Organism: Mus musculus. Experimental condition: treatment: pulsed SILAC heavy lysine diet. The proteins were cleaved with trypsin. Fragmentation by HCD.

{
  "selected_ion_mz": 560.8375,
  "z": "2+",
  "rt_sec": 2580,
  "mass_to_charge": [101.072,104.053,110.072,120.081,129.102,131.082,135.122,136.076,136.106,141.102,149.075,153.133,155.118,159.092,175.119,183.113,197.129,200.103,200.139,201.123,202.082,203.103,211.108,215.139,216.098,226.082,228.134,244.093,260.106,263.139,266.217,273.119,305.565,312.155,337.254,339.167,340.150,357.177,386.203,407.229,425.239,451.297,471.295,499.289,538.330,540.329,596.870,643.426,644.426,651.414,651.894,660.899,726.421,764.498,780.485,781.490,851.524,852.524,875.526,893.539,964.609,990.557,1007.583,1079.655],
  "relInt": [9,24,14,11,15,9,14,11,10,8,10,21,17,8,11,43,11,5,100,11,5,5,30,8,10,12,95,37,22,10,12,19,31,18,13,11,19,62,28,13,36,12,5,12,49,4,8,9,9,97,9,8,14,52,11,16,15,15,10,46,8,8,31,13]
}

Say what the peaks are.
- y1-H2O, 135.122
- y1-NH3, 136.106
- y1, 153.133
- internal-LS-H2O, 183.113
- a2, 200.139
- internal-LS, 201.123
- internal-SN, 202.082
- b2-NH3, 211.108
- internal-NE-CO, 216.098
- internal-NE-H2O, 226.082
- b2, 228.134
- internal-NE, 244.093
- y2, 266.217
- internal-SNA, 273.119
- y3, 337.254
- b3-H2O, 339.167
- b3-NH3, 340.150
- b3, 357.177
- internal-LSNA, 386.203
- y4, 451.297
- y5, 538.330
- y6, 651.414
- y7, 764.498
- y8-H2O, 875.526
- y8, 893.539
- y9-NH3, 990.557
- y9, 1007.583

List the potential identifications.
1. INEILSNALK[Label:13C(6)] - high, 99%

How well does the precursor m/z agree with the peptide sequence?
Calc. m/z 560.8370, error +0.8 ppm.

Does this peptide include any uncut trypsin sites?
No.

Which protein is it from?
Heterogeneous nuclear ribonucleoprotein M (Hnrnpm, Q9D0E1), residues 371 to 380.

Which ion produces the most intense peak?
You are looking at a2 at m/z 200.139, which corresponds to the first 2 residues (IN), charge 1+, minus CO.